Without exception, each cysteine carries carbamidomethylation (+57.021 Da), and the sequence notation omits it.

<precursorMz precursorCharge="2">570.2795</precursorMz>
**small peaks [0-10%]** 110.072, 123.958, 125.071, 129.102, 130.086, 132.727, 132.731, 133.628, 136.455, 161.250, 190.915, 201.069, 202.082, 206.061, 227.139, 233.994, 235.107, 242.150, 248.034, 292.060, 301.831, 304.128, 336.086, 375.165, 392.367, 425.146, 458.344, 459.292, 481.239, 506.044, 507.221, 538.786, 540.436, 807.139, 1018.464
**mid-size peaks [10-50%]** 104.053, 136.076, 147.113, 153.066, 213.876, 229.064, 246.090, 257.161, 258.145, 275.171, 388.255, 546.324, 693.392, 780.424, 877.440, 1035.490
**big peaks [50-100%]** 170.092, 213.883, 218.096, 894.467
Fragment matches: 104.05 imm. M, 129.10 y1-18, 130.09 y1-17, 147.11 y1, 202.08 int(NS), 218.10 a2, 229.06 b2-17, 235.11 int(SF), 242.15 int(IQ), 246.09 b2, 257.16 y2-18, 258.15 y2-17, 275.17 y2, 388.26 y3, 459.29 y4, 546.32 y5, 693.39 y6, 780.42 y7, 877.44 y8-17, 894.47 y8
Candidate: NMNSFSAIQK (confidence 0.99)
Mods: none
Elemental formula: C48H78N14O16S
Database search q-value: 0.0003
From protein: Aspartyl/glutamyl-tRNA(Asn/Gln) amidotransferase subunit B (gatB, P74215)
Position in protein: 233-242
Organism: Synechocystis sp.

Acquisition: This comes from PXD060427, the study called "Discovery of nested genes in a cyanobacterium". The sample was sourced from Synechocystis sp. PCC 6803. Conditions of this sample: strain: PCC 6803; material: cells; genotype: wild type with plasmid pVZ322S expressing Slr1079-3xFLAG; treatment: bait: Slr1079-3xFLAG; time: 24 h after rhamnose induction; medium: CD medium (high-density cultivation); extract: anti-FLAG co-immunoprecipitation eluate. Peptides were produced with trypsin as the protease. Instrument of acquisition: Q Exactive HF. Processing: isotope clusters collapsed and converted to charge 1; other peaks left as measured.